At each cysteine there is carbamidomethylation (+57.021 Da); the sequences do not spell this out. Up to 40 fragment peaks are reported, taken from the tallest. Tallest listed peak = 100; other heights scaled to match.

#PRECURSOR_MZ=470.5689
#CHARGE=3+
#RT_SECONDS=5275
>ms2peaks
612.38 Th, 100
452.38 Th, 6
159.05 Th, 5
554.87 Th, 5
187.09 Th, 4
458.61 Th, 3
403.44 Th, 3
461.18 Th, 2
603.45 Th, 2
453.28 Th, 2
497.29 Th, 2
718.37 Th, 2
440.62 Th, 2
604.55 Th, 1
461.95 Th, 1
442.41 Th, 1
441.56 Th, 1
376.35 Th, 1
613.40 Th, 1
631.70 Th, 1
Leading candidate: SVDDIEGYLKDR
Estimated confidence: 0.90
Elemental formula: C60H96N16O23
Calculated monoisotopic mass: 1408.6834 Da
Mass error: +1.0 ppm
Share of listed intensity explained: 78%
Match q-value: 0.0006
Fragment assignments:
- 159.05: a2
- 187.09: b2
- 554.87: y9++
- 612.38: y10++

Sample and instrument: The sample originates from Staphylococcus aureus subsp. aureus str. Newman. Protein digestion was performed with trypsin. For these spectra the fragmentation method was CID. Expect fragment mass errors of up to 0.5 m/z.